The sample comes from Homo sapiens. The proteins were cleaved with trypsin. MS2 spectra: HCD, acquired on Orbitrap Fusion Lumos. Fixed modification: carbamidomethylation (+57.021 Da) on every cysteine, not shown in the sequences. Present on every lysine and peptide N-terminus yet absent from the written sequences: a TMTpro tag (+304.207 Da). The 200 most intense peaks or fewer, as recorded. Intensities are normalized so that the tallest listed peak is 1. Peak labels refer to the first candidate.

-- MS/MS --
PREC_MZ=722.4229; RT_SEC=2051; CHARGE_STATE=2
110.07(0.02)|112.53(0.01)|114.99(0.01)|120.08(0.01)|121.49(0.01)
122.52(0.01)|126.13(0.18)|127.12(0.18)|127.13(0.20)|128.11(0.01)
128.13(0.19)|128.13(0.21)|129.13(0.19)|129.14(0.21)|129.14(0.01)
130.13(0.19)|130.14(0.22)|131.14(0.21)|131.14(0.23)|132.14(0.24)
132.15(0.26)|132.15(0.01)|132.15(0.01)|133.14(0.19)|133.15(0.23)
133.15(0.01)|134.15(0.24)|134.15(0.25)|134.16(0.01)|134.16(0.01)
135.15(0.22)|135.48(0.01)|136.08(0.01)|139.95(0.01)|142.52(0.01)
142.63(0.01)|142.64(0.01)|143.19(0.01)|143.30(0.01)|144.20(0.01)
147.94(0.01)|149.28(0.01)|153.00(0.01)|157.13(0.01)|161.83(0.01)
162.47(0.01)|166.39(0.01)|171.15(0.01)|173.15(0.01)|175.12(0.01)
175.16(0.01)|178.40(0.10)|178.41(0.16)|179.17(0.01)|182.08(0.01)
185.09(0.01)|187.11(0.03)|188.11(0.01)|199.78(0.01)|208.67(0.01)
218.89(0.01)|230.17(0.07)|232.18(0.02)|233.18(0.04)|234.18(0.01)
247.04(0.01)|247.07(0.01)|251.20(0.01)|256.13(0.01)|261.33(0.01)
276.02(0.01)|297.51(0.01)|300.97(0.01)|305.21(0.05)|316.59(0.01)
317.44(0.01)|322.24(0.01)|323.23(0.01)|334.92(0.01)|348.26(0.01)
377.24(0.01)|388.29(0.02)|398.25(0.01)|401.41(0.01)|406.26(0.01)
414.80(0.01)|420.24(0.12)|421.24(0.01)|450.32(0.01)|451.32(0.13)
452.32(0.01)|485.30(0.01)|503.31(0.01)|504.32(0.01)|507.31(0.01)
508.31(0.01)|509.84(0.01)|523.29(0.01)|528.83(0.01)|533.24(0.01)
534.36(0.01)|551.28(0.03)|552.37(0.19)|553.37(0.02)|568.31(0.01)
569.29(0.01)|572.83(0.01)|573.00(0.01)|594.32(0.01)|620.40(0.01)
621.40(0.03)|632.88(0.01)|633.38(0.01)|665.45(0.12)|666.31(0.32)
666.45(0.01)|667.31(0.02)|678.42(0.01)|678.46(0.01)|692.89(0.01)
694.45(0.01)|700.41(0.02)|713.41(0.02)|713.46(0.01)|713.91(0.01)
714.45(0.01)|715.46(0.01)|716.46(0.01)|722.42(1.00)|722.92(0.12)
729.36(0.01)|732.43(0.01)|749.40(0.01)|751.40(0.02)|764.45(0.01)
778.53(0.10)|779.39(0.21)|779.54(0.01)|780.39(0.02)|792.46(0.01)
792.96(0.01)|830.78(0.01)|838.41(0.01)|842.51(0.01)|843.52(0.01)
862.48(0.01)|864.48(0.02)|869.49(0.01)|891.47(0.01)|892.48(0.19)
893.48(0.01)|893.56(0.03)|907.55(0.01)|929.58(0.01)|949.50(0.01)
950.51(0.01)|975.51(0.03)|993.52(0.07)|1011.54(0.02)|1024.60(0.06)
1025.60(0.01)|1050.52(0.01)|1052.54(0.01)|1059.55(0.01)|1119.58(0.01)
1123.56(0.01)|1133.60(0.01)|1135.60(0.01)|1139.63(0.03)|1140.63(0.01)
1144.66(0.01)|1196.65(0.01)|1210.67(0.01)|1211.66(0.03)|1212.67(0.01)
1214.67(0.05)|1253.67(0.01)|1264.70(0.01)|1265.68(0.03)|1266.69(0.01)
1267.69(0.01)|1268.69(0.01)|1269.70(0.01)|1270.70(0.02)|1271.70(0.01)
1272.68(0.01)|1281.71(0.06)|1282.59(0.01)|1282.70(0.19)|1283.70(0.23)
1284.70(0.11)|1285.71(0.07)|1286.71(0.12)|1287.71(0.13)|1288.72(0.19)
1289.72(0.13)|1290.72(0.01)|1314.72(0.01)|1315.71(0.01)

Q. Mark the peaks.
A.
451.32	y1
552.37	y2
665.45	y3
778.53	y4
893.56	y5
1024.60	y6
420.24	b1
551.28	b2
666.31	b3
779.39	b4
892.48	b5
993.52	b6
534.36	y2-H2O
975.51	b6-H2O
523.29	a2
751.40	a4
864.48	a5
713.41	precursor-H2O++
722.42	precursor++
247.07	internal-MD
305.21	whole tag
126.13	reporter ion
127.12	reporter ion
127.13	reporter ion
128.13	reporter ion
128.13	reporter ion
129.13	reporter ion
129.14	reporter ion
129.14	reporter ion
130.13	reporter ion
130.14	reporter ion
131.14	reporter ion
131.14	reporter ion
132.14	reporter ion
132.15	reporter ion
132.15	reporter ion
132.15	reporter ion
133.14	reporter ion
133.15	reporter ion
133.15	reporter ion
134.15	reporter ion
134.15	reporter ion
134.16	reporter ion
134.16	reporter ion
135.15	reporter ion
421.24	b1 isotope
452.32	y1 isotope
553.37	y2 isotope
666.45	y3 isotope
667.31	b3 isotope
722.92	precursor++ isotope
779.54	y4 isotope
780.39	b4 isotope
893.48	b5 isotope
1025.60	y6 isotope

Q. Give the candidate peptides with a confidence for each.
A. DMDIITK
Probability: 99%

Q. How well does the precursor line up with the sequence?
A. m/z calculated: 722.4223. Resulting error: +0.9 ppm.

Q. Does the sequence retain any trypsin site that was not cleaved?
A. Missed sites: 0.

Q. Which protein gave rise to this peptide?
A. Pre-mRNA-splicing factor 18 (PRPF18, Q99633), residues 184 to 190.

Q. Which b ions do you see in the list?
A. b1, b2, b3, b4, b5 and b6.